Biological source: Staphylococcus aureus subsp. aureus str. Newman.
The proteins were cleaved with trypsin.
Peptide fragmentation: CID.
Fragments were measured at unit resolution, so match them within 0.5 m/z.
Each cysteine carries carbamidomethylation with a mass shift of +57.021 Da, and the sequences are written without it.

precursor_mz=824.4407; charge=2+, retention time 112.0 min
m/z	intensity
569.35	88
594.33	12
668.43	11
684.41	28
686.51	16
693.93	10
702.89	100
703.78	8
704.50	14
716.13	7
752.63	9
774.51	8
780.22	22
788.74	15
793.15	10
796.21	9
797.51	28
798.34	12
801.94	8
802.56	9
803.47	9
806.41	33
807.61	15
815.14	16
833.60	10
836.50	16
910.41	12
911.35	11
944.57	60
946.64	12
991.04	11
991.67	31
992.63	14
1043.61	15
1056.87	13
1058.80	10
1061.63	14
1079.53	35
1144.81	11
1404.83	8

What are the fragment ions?
569.35: y(5), 684.41: y(6) +D, 797.51: y(7) +I, 944.57: y(8) +F, 1043.61: y(9) +V, 1144.81: y(10) +T, 1404.83: y(12) +PY, 702.89: y(12)(2+), 752.63: y(13)(2+) +V, 796.21: y(14)(2+) +S, 704.50: b(7), 1079.53: b(10) +FID, 1061.63: b(10)-H2O, 798.34: y(7) iso1

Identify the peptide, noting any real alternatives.
1. GSVPYTVFIDPPLSR 0.99

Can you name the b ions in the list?
b7 and b10.

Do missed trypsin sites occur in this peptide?
Missed cleavages: none.